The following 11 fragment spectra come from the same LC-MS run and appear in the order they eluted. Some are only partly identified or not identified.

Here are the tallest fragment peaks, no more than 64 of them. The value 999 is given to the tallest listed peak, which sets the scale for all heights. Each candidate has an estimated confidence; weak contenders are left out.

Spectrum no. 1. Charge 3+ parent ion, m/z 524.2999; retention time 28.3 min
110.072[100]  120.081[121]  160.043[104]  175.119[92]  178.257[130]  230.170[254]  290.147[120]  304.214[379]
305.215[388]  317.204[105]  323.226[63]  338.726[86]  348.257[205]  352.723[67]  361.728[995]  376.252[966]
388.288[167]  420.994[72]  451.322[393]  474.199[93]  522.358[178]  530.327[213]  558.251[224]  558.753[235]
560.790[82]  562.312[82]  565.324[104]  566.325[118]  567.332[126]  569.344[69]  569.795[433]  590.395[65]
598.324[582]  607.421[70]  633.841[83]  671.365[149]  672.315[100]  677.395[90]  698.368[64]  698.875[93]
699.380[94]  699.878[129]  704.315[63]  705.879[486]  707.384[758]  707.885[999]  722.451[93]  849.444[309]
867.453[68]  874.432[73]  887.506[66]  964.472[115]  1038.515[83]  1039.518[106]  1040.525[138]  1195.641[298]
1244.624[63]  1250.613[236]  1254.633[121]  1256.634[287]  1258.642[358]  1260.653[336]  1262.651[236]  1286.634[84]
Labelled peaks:
120.081: imm(F)
304.214: y2 2+
305.215: intact tag
348.257: a1
361.728: y3 2+
376.252: b1
451.322: y1
474.199: int. PGFGD
530.327: b3
560.790: b8 2+
590.395: y2-NH3
598.324: y8 2+
607.421: y2
677.395: b4
722.451: y3
849.444: b6
964.472: b7
1195.641: y8
Assignment: [TMTpro]-APGFGDN[Deamidated]RK[TMTpro]
Match probability: 0.99
Mods: a TMTpro tag on the N-terminus, deamidation on N7 and a TMTpro tag on K9
Molecular formula: C57[13C]14H113N15[15N]4O20
Calculated mass: 1569.8760 Da
Source protein: 60 kDa heat shock protein, mitochondrial (Hspd1, P63038)
Species: Mus musculus
Measured neutral mass: 1569.878 Da

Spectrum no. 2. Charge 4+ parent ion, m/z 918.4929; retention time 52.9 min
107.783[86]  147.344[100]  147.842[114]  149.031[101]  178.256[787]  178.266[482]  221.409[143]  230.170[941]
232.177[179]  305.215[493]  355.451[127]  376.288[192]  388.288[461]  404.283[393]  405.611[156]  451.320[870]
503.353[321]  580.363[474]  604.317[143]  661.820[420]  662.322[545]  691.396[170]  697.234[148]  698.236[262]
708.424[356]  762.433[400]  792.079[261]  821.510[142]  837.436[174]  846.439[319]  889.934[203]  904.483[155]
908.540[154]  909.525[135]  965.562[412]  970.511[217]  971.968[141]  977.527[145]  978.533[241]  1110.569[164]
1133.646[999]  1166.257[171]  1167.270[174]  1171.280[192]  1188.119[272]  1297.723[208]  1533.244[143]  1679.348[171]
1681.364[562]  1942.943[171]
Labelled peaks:
305.215: intact tag
376.288: a1
404.283: b1
451.320: y1
503.353: b2
580.363: y2
661.820: b9 2+
662.322: b9 2+ 13C
691.396: y3-NH3
708.424: y3
762.433: b5
792.079: b15 3+
821.510: y4
846.439: b16 3+
889.934: b13 2+
908.540: y5
965.562: y6
1133.646: y8
Assignment: [TMTpro]-VVGSDRC[Carbamidomethyl]EDITQNYK[TMTpro]YPAGSLQEK[TMTpro] selected as M+1
Match probability: 0.95
Mods: a TMTpro tag on the N-terminus, carbamidomethylation on C7, a TMTpro tag on K15 and a TMTpro tag on K24
Molecular formula: C141[13C]21H260N36[15N]6O51S
Calculated mass: 3668.9290 Da
Source protein: Protein 4.2 (Epb42, P49222)
Species: Mus musculus
Measured neutral mass: 3669.942 Da (M+1 peak)

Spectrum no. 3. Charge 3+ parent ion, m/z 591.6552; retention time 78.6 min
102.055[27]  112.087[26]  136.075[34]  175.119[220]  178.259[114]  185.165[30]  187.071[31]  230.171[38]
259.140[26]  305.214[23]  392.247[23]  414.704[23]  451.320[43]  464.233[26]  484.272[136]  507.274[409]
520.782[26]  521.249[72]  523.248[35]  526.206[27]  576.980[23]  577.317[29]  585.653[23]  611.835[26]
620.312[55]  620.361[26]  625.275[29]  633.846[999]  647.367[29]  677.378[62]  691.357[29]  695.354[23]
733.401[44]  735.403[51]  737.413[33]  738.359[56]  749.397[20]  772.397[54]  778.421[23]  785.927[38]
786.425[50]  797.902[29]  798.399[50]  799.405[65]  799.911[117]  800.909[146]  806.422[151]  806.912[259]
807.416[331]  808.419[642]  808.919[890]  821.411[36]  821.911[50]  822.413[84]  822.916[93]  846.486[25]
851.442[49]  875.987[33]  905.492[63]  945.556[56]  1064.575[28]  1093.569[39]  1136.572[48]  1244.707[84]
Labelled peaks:
112.087: imm(R-NH3)
175.119: y1
259.140: y2-NH3
305.214: intact tag
392.247: b1
464.233: y4
507.274: b2
521.249: y5
585.653: prec-H2O 3+
620.312: y6
620.361: b3
633.846: y12 2+
677.378: b4
691.357: y13 2+
733.401: y7
846.486: y8
945.556: y9
1136.572: y11-NH3
Assignment: [TMTpro]-SDIGEVILVGGMTR + a sodium ion in place of a proton (+21.982 Da) (site open)
Match probability: 0.90
Source protein: Stress-70 protein, mitochondrial (Hspa9, P38647)
Species: Mus musculus
Measured neutral mass: 1771.944 Da

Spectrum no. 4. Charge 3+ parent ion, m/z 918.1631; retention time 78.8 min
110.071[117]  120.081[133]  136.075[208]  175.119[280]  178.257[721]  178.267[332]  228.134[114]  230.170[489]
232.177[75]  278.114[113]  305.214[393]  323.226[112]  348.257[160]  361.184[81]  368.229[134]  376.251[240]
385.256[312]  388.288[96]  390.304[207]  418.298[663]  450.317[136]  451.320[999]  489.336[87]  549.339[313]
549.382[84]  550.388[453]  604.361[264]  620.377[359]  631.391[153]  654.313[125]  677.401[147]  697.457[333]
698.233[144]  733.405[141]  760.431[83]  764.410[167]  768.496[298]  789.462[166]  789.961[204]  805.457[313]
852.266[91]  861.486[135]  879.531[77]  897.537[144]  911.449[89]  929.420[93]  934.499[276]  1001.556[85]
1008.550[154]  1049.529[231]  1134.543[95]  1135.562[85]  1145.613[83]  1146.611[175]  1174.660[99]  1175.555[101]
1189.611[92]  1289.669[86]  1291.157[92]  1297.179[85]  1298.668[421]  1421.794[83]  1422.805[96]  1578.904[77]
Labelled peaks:
110.071: imm(H)
120.081: imm(F)
136.075: imm(Y)
175.119: y1
305.214: intact tag
348.257: a1
368.229: y3-NH3
376.251: b1
385.256: y3
489.336: b2
604.361: b3
631.391: y5
733.405: b4
760.431: y6
789.462: y10 2+
789.961: y10 2+ 13C
861.486: y7
1008.550: y8
1145.613: y9
1146.611: y9 13C
Assignment: [TMTpro]-ALDEYYDK[TMTpro]HFTEFVPLR selected as M+1
Match probability: 0.99
Mods: a TMTpro tag on the N-terminus and a TMTpro tag on K8
Molecular formula: C117[13C]14H193N25[15N]4O35
Calculated mass: 2750.4565 Da
Source protein: V-type proton ATPase catalytic subunit A (Atp6v1a, P50516)
Species: Mus musculus
Measured neutral mass: 2751.467 Da (M+1 peak)

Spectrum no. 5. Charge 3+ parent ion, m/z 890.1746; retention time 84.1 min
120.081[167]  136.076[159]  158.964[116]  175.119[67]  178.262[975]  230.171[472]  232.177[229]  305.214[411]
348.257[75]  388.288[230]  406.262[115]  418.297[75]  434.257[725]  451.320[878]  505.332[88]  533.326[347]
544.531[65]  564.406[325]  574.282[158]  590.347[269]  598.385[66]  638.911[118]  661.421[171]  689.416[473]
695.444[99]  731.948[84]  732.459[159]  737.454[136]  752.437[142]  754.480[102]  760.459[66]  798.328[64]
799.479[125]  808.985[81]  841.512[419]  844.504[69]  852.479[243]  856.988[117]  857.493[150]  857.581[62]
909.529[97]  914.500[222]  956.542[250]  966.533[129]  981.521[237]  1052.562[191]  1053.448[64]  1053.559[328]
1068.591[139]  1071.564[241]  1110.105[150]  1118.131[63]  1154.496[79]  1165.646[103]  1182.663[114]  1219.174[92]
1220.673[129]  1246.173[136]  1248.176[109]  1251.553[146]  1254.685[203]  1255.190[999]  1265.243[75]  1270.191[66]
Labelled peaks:
136.076: imm(Y)
305.214: intact tag
406.262: a1
434.257: b1
451.320: y1
505.332: a2
533.326: b2
564.406: y2
590.347: b3
661.421: a4
689.416: b4
732.459: int. ALK[TMTpro]D
737.454: y3-NH3
752.437: y7 2+
754.480: y3
799.479: b9 2+
808.985: y8 2+
841.512: y4
844.504: y9 2+
852.479: b5
856.988: b10 2+
857.493: b10 2+ 13C
914.500: b11 2+
956.542: y5
981.521: b6
1052.562: b7
1053.559: y6-H2O
1068.591: y13 2+
1071.564: y6
1118.131: y14 2+
1165.646: b8
Assignment: [TMTpro]-EVGVYEALK[TMTpro]DDSW[Trp->Kynurenin]LK[TMTpro]
Match probability: 0.90
Mods: a TMTpro tag on the N-terminus, a TMTpro tag on K9, oxidation to kynurenine on W13 and a TMTpro tag on K15
Molecular formula: C103[13C]21H197N21[15N]6O36
Calculated mass: 2667.4941 Da
Source protein: Malate dehydrogenase, cytoplasmic (Mdh1, P14152)
Species: Mus musculus
Measured neutral mass: 2667.502 Da

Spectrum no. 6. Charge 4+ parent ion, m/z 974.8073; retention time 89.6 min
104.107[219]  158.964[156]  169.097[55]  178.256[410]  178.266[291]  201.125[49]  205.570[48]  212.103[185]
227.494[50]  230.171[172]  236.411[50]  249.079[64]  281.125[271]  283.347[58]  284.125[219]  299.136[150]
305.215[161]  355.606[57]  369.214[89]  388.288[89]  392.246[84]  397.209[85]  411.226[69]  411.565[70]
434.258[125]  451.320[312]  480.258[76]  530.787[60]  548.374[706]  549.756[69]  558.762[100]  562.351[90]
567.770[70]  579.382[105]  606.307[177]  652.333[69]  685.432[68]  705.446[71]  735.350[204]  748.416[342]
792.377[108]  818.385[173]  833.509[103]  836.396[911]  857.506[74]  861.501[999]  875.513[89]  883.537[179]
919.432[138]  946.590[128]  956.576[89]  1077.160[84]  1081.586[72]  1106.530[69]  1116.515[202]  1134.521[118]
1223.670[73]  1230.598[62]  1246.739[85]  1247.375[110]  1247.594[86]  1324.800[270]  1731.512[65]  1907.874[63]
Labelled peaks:
281.125: int. PNS-H2O
284.125: int. PAD
299.136: int. PNS
305.215: intact tag
369.214: int. SIPA
397.209: int. IPAD
434.258: b1
451.320: y1
548.374: y2
606.307: b3
685.432: y3
735.350: b4
818.385: b5-H2O
836.396: b5
883.537: y15 3+
1077.160: y10 2+
1106.530: a8
1116.515: b8-H2O
1134.521: b8
1247.594: b9
1324.800: y15 2+
Assignment: [TMTpro]-EGDETPNSIPADIVFVIK[TMTpro]DK[TMTpro]EHPK[TMTpro] selected as M+1
Match probability: 0.90
Mods: a TMTpro tag on the N-terminus, a TMTpro tag on K18, a TMTpro tag on K20 and a TMTpro tag on K24
Molecular formula: C151[13C]28H288N34[15N]8O52
Calculated mass: 3894.1885 Da
Source protein: DnaJ homolog subfamily B member 4 (Dnajb4, Q9D832)
Species: Mus musculus
Measured neutral mass: 3895.200 Da (M+1 peak)

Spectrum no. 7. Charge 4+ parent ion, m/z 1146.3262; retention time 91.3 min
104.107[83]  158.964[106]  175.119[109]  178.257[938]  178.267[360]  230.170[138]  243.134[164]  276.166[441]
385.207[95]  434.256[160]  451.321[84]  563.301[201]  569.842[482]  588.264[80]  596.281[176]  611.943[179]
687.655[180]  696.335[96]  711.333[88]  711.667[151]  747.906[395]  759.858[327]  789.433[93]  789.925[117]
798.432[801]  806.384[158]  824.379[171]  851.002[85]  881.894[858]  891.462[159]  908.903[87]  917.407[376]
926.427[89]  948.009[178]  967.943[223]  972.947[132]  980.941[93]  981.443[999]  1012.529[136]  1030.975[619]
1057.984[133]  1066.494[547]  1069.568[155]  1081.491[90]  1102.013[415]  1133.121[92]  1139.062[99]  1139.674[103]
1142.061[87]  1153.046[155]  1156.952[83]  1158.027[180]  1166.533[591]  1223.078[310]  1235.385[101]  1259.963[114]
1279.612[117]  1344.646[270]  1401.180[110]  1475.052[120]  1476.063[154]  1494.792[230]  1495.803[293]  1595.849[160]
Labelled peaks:
175.119: y1
243.134: int. EI
276.166: y2
385.207: int. AAEI
434.256: b1
563.301: b2
569.842: y7 2+
596.281: b8 2+
747.906: y11 2+
759.858: b11 2+
789.433: y12-H2O 2+
789.925: y12-NH3 2+
798.432: y12 2+
806.384: b5
824.379: b12 2+
881.894: b13 2+
891.462: y14 2+
908.903: b14-NH3 2+
917.407: b14 2+
948.009: y15 2+
981.443: b15 2+
1012.529: y16 2+
1030.975: b16 2+
1057.984: b17-NH3 2+
1066.494: b17 2+
1102.013: b18 2+
1158.027: b19-NH3 2+
1166.533: b19 2+
1223.078: b20 2+
1279.612: b21 2+
1595.849: y12
Assignment: [TMTpro]-EEGGENRDQAQEDAQVAAEILEIADTPSGDK[TMTpro]TSLETR selected as M+1
Match probability: 0.99
Mods: a TMTpro tag on the N-terminus and a TMTpro tag on K31
Molecular formula: C177[13C]14H312N50[15N]4O75
Calculated mass: 4580.2611 Da
Source protein: Annexin A6 (Anxa6, P14824)
Species: Mus musculus
Measured neutral mass: 4581.276 Da (M+1 peak)

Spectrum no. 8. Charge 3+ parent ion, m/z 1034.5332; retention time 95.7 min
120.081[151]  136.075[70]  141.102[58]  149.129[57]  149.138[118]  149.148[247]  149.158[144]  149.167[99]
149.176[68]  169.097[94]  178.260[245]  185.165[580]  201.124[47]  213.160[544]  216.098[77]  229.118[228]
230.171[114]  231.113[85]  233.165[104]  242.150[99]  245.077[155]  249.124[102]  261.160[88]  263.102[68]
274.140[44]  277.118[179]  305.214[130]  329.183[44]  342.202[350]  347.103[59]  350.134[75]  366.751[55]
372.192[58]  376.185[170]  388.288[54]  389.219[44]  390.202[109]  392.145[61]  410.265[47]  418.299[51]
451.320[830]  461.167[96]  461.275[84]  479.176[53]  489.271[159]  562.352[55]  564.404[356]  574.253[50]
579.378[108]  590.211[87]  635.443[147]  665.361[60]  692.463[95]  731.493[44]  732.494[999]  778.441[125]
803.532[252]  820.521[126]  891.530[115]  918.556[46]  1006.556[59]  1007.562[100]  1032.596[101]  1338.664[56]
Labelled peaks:
120.081: imm(F)
141.102: int. AP-CO
169.097: int. AP
185.165: a2
201.124: int. VE-CO
213.160: b2
216.098: int. QS
229.118: int. VE
233.165: int. FL-CO
242.150: int. LQ
245.077: int. DE
249.124: int. EF-CO
261.160: int. FL
263.102: int. FD
277.118: int. EF
305.214: intact tag
329.183: int. LQS
342.202: b3
350.134: int. SFD
366.751: y4 2+
372.192: int. EFL-H2O
376.185: int. VEF
389.219: int. FLQ
390.202: int. EFL
392.145: int. FDE
451.320: y1
461.275: a4
479.176: int. SFDE
489.271: b4
564.404: y2
635.443: y3
732.494: y4
803.532: y5
918.556: y6
1032.596: y7
Assignment: IVEFLQSFDEITAM[Oxidation]TGDGVNDAPALK[TMTpro]
Match probability: 0.90
Mods: oxidation on M14 and a TMTpro tag on K26
Molecular formula: C131[13C]7H218N30[15N]2O46S
Calculated mass: 3100.5599 Da
Source protein: Sarcoplasmic/endoplasmic reticulum calcium ATPase 2 (Atp2a2, O55143)
Species: Mus musculus
Measured neutral mass: 3100.578 Da

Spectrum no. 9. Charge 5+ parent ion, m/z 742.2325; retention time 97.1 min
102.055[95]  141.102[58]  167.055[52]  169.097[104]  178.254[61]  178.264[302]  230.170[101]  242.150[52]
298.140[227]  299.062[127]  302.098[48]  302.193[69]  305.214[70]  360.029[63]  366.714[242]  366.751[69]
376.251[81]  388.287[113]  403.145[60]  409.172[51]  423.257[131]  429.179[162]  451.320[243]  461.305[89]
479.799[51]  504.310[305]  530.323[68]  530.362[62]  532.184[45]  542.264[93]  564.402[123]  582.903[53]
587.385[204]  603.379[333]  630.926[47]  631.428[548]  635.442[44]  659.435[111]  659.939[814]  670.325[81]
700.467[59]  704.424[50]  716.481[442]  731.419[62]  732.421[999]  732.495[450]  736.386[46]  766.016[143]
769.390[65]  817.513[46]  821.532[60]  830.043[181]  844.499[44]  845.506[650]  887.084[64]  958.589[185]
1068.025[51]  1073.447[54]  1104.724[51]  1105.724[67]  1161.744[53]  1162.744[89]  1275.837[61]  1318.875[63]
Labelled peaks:
102.055: imm(E)
141.102: int. PA-CO
169.097: int. PA
242.150: int. IQ
298.140: int. EPA
302.098: int. DGE
305.214: intact tag
366.751: y4 2+
376.251: b1
403.145: int. TDGE
451.320: y1
504.310: b2
530.362: int. PK[TMTpro]
564.402: y2
582.903: y5 2+
587.385: int. GPK[TMTpro]
603.379: b3
631.428: y6 2+
635.442: y3
659.939: y7 2+
700.467: int. LGPK[TMTpro]
704.424: a4
716.481: y8 2+
732.421: b4
732.495: y4
766.016: y9 2+
817.513: a5
821.532: y10-NH3 2+
830.043: y10 2+
845.506: b5
958.589: b6
1318.875: y7
Assignment: [TMTpro]-AQVEIITDGEEPAEM[Oxidation]IQVLGPK[TMTpro]PALK[TMTpro] selected as M+2
Match probability: 0.75
Other contenders: [TMTpro]-AQVEIITDGEEP[Oxidation]AEMIQVLGPK[TMTpro]PALK[TMTpro] selected as M+2 - 0.10
The doubt is over which residue is modified.
Source protein: Macrophage-capping protein (Capg, P24452)
Species: Mus musculus
Measured neutral mass: 3706.126 Da (M+2 peak)

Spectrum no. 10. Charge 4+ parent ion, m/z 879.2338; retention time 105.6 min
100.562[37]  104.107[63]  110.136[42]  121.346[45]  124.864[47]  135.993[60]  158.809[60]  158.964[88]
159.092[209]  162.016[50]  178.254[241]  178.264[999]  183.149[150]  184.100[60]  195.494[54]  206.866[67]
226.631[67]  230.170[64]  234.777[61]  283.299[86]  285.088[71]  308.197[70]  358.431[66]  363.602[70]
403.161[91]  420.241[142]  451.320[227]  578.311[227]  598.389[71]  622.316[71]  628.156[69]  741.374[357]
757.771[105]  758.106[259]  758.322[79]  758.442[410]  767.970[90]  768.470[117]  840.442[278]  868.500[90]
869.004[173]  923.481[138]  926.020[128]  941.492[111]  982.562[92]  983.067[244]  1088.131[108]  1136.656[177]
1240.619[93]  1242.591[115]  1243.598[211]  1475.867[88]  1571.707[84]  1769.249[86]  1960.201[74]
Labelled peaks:
159.092: imm(W)
308.197: int. PPI
403.161: int. TWD
420.241: b1
578.311: b3
741.374: b4
757.771: y18 3+
758.106: y18 3+ 13C
758.442: y18 3+ 13C2
767.970: y10 2+
768.470: y10 2+ 13C
840.442: b5
868.500: y13 2+
869.004: y13 2+ 13C
923.481: b6-H2O
926.020: y14 2+
941.492: b6
982.562: y15 2+
983.067: y15 2+ 13C
1242.591: b8
1243.598: b8 13C
Assignment: [TMTpro]-DSAYVTWDPPIIDGGSPIINYVVEK[TMTpro]R selected as M+1
Match probability: 0.90
Mods: a TMTpro tag on the N-terminus and a TMTpro tag on K25
Molecular formula: C149[13C]14H252N34[15N]4O47
Calculated mass: 3511.8848 Da
Source protein: Titin (Ttn, A2ASS6)
Species: Mus musculus
Measured neutral mass: 3512.906 Da (M+1 peak)

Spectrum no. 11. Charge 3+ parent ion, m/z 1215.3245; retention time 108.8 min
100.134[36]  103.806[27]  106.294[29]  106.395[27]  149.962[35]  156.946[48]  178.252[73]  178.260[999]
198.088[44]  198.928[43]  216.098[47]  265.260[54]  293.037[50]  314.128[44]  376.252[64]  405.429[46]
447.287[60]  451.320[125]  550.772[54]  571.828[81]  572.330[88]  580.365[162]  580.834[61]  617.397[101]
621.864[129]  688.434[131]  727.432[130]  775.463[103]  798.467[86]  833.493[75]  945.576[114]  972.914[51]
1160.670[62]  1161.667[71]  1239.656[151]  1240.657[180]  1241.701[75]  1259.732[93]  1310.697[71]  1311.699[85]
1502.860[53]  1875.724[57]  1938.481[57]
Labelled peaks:
198.088: int. ASG-H2O
216.098: int. ASG
376.252: b1
447.287: b2
451.320: y1
580.365: y2
617.397: b4
688.434: b5
727.432: y3
775.463: b6
798.467: y4
945.576: b8
1160.670: b10
1161.667: b10 13C
1239.656: y8
1240.657: y8 13C
1259.732: b11
1310.697: y9
1311.699: y9 13C
Assignment: [TMTpro]-AAVAASGLNTVLEGDGQFTLLAPTNEAFEK[TMTpro] selected as M+1
Match probability: 0.90
Mods: a TMTpro tag on the N-terminus and a TMTpro tag on K30
Molecular formula: C150[13C]14H262N36[15N]4O52
Calculated mass: 3641.9438 Da
Measured neutral mass: 3642.952 Da (M+1 peak)

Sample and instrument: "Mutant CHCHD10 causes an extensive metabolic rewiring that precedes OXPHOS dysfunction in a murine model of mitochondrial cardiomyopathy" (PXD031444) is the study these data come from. Material from Mus musculus was analysed. Experimental condition: material: heart. The protease used was trypsin. Fragmentation was carried out by HCD, with Orbitrap Fusion Lumos as the instrument.